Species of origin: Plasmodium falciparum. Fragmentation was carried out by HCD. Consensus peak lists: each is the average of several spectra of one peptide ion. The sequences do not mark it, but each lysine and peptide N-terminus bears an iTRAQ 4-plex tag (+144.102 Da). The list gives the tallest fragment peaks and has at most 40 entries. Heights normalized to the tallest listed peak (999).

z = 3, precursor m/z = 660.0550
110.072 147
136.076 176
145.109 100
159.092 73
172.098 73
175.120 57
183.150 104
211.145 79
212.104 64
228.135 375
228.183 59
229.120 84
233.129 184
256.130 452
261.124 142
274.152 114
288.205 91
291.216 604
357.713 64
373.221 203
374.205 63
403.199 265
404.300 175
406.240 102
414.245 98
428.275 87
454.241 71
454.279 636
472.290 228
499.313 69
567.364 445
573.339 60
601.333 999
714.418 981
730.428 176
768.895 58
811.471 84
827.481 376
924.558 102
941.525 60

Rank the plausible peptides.
1. EVVELPILNPYLYK, 99%

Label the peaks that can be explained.
601.333 [b4] | 714.418 [b5] | 454.279 [y2] | 291.216 [y1] | 567.364 [y3] | 827.481 [y5] | 228.135 [int. LN] | 472.290 [b3] | 373.221 [b2] | 233.129 [int. PY-28] | 730.428 [y4] | 136.076 [immonium Y] | 261.124 [int. PY] | 274.152 [b1] | 183.150 [int. LP-28] | 924.558 [b7] | 145.109 [cleaved tag] | 414.245 [y5^2] | 811.471 [b6] | 229.120 [int. VE] | 211.145 [int. LP] | 212.104 [int. NP] | 374.205 [int. PYL] | 573.339 [a4] | 941.525 [y6]

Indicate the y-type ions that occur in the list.
y1, y2, y3, y4, y5 and y6.

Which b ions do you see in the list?
b1, b2, b3, b4, b5, b6 and b7.

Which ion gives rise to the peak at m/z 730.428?
The peak at m/z 730.428 is assigned to y4, which represents the last 4 residues (YLYK), charge 1+.